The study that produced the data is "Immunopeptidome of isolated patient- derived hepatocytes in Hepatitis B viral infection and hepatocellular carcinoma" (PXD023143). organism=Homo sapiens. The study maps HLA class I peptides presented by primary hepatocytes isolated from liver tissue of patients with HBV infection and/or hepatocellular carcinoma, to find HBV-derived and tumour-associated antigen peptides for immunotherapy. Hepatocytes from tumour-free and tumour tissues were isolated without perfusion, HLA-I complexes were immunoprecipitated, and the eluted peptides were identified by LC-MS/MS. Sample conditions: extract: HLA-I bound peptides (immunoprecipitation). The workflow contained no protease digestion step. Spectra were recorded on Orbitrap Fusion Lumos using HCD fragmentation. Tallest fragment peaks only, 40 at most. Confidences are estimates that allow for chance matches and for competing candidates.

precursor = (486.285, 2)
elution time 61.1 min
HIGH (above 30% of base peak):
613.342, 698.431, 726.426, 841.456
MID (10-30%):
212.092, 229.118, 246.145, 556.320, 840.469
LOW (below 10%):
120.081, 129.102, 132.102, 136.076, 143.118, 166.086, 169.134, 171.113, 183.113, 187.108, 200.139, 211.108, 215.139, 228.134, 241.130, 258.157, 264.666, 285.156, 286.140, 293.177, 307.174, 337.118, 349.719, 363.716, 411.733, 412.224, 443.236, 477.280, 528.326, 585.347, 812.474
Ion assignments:
* 132.102 = y1 +L
* 246.145 = y2 +N
* 258.157 = b2 +TR
* 443.236 = b5 +AGG
* 556.320 = b6 +L
* 613.342 = b7 +G
* 307.174 = b7++
* 726.426 = b8 +I
* 363.716 = b8++
* 840.469 = b9 +N
* 228.134 = y2-H2O
* 229.118 = y2-NH3
* 241.130 = b2-NH3
* 411.733 = b9-H2O++
* 412.224 = b9-NH3++
* 528.326 = a6
* 585.347 = a7
* 698.431 = a8
* 812.474 = a9
* 477.280 = p-H2O++
* 143.118 = internal-GL-CO
* 171.113 = internal-GL
* 285.156 = internal-GIN
Ranking: {"TRAGGLGINL": 0.50, "TRAGGLGLNL": 0.50}
Leucine and isoleucine cannot be told apart here.
Measured neutral mass: 970.555 Da